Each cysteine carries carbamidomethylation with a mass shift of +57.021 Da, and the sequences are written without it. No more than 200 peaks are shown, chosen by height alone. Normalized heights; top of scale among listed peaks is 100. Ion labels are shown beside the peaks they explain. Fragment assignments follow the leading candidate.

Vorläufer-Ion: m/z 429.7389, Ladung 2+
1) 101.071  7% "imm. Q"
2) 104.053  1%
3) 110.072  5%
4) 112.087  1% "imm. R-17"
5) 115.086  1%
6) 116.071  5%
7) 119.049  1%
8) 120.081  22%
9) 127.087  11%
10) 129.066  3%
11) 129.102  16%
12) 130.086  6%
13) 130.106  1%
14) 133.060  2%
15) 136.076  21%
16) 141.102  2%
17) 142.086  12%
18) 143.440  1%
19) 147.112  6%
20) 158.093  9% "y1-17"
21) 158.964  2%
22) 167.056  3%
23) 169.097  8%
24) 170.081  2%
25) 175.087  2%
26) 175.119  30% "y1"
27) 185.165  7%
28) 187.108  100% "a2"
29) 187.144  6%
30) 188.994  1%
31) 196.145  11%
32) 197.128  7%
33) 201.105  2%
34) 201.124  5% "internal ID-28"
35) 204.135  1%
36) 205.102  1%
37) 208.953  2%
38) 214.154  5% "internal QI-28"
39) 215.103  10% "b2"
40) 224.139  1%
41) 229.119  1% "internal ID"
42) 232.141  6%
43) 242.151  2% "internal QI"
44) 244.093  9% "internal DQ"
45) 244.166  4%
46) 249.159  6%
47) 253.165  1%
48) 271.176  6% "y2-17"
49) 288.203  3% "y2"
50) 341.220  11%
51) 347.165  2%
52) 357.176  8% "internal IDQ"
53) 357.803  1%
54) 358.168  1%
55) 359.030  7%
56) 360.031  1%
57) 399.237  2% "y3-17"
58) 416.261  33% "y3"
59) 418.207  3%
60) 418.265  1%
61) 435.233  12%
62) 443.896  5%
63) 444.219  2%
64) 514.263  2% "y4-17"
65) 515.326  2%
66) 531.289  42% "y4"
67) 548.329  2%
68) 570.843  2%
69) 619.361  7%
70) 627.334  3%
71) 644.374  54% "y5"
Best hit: DVIDQIR
Conf.: 99%
Next best: n/a
Mods: none; Molecular formula: C36H63N11O13; Mass error: +3.0 ppm; Bond coverage: 5 of 6; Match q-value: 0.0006; Measured neutral mass: 857.463 Da; Residues whose order the peaks leave open: D1-V2

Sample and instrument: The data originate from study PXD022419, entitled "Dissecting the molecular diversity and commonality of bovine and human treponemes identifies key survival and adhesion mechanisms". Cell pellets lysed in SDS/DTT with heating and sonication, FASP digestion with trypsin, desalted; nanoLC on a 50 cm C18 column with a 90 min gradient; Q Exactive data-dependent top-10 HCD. Conditions of this sample: material: cell pellet. Proteins were digested with trypsin. Instrument = Q Exactive.